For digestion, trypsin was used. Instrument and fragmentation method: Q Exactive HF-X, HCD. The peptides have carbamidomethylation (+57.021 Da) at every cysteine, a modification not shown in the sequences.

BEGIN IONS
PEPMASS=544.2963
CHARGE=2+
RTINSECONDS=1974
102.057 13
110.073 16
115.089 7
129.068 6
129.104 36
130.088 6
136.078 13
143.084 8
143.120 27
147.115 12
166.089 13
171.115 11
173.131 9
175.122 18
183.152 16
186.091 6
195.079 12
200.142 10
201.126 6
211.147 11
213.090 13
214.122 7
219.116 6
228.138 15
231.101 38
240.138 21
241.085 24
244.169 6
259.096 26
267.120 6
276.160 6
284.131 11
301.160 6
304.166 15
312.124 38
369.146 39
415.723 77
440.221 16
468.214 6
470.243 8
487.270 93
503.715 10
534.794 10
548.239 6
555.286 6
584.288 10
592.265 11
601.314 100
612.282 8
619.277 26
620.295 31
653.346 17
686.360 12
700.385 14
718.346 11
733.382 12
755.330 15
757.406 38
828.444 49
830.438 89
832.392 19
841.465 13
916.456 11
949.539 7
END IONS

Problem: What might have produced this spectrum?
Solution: GSIPLSQEEK - good, 90%

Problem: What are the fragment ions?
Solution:
  102.057 immonium E
  129.104 y(1)-18
  130.088 y(1)-17
  147.115 y(1)
  240.138 b(3)-18
  276.160 y(2)
  415.723 y(7)^2
  555.286 int(PLSQE)
  620.295 y(5)
  733.382 y(6)
  830.438 y(7)